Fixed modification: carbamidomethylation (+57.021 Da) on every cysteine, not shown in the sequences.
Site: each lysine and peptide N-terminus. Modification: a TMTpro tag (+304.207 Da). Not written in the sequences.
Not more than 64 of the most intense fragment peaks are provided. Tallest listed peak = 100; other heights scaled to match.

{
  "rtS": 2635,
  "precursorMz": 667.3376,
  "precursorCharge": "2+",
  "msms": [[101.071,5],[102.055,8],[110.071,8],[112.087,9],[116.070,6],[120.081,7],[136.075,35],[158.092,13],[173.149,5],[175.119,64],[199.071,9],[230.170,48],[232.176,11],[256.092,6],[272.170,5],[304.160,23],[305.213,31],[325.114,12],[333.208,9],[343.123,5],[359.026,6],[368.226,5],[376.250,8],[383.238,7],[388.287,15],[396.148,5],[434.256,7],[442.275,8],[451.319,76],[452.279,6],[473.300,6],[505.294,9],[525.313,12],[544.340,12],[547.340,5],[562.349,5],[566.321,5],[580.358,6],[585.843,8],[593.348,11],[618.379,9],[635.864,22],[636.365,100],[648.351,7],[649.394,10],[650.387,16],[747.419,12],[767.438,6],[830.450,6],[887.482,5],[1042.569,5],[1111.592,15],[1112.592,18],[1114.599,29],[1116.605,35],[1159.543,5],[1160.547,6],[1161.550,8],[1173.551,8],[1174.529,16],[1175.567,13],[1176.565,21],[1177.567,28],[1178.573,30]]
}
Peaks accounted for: 175.12 (y1); 304.16 (y2); 452.28 (b1); 566.32 (b2); 1159.54 (b7); 158.09 (y1-17); 102.06 (imm. E); 112.09 (imm. R-17); 120.08 (imm. F); 136.08 (imm. Y); 305.21 (tag ion); 1160.55 (b7 13C); 1161.55 (b7 13C2)
Peptide: FNYTAEER [0.99]
PTMs: only the fixed ones
Error: -2.1 ppm
Bonds covered: 4 of 7
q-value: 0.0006
Neutral mass: 1332.661 Da

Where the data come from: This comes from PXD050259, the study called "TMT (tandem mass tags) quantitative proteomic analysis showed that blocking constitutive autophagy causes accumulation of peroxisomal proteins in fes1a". Taxon: Arabidopsis thaliana. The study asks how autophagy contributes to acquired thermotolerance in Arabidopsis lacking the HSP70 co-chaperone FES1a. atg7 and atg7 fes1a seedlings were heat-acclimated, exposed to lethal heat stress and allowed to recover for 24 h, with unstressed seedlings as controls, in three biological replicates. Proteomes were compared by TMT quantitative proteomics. Recorded for this sample: material: seedlings; medium: MS solid medium. Proteins were cut into peptides with trypsin. Measured on Q Exactive HF (HCD).